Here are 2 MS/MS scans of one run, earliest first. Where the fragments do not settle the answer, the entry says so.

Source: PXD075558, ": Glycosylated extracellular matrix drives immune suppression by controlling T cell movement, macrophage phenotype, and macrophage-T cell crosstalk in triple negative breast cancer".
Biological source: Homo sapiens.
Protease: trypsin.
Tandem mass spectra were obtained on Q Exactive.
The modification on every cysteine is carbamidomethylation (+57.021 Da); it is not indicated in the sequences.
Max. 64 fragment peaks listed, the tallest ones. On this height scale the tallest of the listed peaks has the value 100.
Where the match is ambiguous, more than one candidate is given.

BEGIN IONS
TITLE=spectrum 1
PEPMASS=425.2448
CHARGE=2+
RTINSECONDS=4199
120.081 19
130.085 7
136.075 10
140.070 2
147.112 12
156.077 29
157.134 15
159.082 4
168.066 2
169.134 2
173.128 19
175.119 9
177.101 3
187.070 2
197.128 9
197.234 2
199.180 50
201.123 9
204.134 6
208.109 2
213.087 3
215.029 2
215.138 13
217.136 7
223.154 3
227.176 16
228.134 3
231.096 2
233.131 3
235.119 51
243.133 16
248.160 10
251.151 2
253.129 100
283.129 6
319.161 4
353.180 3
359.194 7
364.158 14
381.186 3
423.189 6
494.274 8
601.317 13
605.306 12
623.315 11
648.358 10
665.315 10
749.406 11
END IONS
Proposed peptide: not identified
Neutral mass: 848.475 Da

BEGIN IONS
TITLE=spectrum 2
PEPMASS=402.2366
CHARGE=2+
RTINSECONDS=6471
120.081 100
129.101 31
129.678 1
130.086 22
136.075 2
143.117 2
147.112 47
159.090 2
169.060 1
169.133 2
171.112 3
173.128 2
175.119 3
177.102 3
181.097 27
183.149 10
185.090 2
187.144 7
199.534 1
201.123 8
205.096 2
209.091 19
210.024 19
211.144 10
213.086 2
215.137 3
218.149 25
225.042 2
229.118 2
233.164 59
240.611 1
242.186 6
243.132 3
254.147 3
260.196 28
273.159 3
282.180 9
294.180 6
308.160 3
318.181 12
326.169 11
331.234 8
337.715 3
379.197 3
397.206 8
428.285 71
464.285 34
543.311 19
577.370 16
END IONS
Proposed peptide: no confident match
Neutral mass: 802.459 Da